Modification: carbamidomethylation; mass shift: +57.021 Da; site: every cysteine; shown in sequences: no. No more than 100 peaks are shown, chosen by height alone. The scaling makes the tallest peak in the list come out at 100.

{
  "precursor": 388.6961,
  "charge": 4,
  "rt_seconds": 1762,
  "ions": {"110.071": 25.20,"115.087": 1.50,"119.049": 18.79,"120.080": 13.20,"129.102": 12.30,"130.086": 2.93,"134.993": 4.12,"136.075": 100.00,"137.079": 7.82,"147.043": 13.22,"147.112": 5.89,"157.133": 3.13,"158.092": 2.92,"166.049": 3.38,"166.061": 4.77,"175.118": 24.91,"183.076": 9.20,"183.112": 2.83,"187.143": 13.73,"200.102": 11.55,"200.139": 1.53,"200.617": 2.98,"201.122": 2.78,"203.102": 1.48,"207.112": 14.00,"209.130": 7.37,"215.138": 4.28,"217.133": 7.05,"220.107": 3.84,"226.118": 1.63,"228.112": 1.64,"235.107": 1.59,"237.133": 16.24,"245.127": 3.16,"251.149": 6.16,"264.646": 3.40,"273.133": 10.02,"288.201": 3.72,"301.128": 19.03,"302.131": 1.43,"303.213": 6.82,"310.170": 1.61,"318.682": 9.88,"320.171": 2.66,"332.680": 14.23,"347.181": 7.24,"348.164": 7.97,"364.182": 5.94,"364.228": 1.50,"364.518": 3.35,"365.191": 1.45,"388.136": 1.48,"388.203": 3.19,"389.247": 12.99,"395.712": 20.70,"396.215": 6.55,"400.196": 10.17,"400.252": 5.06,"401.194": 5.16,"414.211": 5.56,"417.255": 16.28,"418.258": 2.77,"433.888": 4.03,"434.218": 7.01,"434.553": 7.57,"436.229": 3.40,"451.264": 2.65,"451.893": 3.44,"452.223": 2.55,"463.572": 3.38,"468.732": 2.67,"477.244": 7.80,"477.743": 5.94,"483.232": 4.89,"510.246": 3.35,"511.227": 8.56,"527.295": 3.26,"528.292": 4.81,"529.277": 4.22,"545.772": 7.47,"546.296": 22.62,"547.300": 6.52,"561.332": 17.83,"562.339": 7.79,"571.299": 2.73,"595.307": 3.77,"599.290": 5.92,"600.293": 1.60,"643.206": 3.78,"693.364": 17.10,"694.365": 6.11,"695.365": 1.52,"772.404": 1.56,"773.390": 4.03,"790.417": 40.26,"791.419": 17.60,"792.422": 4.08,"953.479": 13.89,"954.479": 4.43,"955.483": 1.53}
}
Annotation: 175.12 [y1], 303.21 [y2], 417.26 [y3], 209.13 [y3(2+)], 546.30 [y4], 693.36 [y5], 790.42 [y6], 395.71 [y6(2+)], 953.48 [y7], 477.24 [y7(2+)], 545.77 [y8(2+)], 364.18 [y8(3+)], 595.31 [y9(2+)], 463.57 [y11(3+)], 235.11 [b2], 599.29 [b5], 158.09 [y1-17], 200.62 [y3-17(2+)], 264.65 [y4-18(2+)], 772.40 [y6-18], 773.39 [y6-17], 468.73 [y7-17(2+)], 207.11 [a2], 571.30 [a5], 200.10 [int(AQ)], 217.13 [int(PF-28)], 237.13 [int(VH)], 245.13 [int(PF)], 273.13 [int(HY-28)], 301.13 [int(HY)], 365.19 [int(QVH)], 400.20 [int(VHY)], 436.23 [int(AQVH)], 110.07 [H immonium], 120.08 [F immonium], 136.08 [Y immonium], 137.08 [Y immonium+i], 302.13 [int(HY)+i], 364.52 [y8(3+)+i], 396.22 [y6(2+)+i], 418.26 [y3+i], 477.74 [y7(2+)+i], 547.30 [y4+i], 600.29 [b5+i], 694.37 [y5+i], 695.37 [y5+2i], 791.42 [y6+i], 792.42 [y6+2i], 954.48 [y7+i], 955.48 [y7+2i]
Best match: YAQVHYPFENKR, probability 0.99
Modifications: none; Molecular formula: C72H102N20O19; Calculated mass: 1550.7630 Da; Precursor error: -5.0 ppm; Observed mass: 1550.755 Da

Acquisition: The origin of the sample is Homo sapiens. The experiment used HCD for fragmentation.